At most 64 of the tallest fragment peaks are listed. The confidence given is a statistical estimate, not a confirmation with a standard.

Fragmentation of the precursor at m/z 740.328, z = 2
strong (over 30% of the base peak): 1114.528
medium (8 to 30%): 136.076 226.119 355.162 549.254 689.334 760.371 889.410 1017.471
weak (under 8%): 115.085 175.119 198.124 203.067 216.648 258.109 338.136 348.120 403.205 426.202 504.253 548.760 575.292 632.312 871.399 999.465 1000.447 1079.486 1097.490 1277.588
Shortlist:
#1 DSYPQEAGGATGGNR 99%
Mods: none | Elemental formula: C59H90N20O25 | Calculated mass: 1478.6386 Da | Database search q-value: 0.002 | Measured neutral mass: 1478.641 Da
Assigned peaks:
175.119 y1
403.205 y4
504.253 y5
575.292 y6
632.312 y7
689.334 y8
760.371 y9
889.410 y10
1017.471 y11
1114.528 y12
1277.588 y13
203.067 b2
871.399 y10-18
999.465 y11-18
1000.447 y11-17
1097.490 y12-17
548.760 y12-18^2
549.254 y12-17^2
348.120 b3-18
338.136 a3
198.124 internal PQ-28
226.119 internal PQ
258.109 internal QE
355.162 internal PQE
426.202 internal PQEA
136.076 imm(Y)

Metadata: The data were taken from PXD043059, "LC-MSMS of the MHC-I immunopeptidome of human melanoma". Source organism: Homo sapiens. Take into account that no protease digestion was applied to these peptides. These spectra were measured on orbitrap.